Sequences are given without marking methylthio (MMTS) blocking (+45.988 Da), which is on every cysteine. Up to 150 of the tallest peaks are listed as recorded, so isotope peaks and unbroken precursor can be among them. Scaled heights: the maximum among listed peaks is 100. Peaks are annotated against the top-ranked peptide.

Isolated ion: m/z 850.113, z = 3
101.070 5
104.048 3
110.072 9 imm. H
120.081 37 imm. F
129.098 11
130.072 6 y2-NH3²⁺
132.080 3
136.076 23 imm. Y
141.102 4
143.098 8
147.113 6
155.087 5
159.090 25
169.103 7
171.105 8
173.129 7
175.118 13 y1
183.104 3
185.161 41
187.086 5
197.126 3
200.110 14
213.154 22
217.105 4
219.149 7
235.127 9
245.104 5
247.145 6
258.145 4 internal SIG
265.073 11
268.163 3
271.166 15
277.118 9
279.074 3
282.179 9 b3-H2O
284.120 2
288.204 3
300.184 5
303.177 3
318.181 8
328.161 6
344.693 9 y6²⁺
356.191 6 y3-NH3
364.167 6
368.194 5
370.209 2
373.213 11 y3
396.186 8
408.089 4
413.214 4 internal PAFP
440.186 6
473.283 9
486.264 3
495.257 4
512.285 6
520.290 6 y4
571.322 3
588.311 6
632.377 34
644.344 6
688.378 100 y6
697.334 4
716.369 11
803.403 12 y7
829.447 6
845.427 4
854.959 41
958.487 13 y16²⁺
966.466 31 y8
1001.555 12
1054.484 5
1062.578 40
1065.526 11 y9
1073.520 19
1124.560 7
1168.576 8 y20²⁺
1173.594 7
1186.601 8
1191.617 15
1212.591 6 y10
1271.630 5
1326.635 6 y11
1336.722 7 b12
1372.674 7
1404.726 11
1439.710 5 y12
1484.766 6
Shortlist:
1) LVSIGYPHELLNFVYDPAFPTR (99%)
Modifications: none; Formula: C122H178N28O32; Calculated mass: 2547.3162 Da; Backbone bonds with an ion: 12 of 21; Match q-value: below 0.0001; Protein: Cytosolic purine 5'-nucleotidase (NT5C2, Q5ZIZ4); Residues: 77-98; Observed mass: 2547.317 Da

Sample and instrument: The sample analysed here came from Gallus gallus. Sample conditions: strain: specific-pathogen-free White Leghorn; material: spleen; time: 4 days post-infection. Digest: trypsin. Instrument of acquisition: Q Exactive.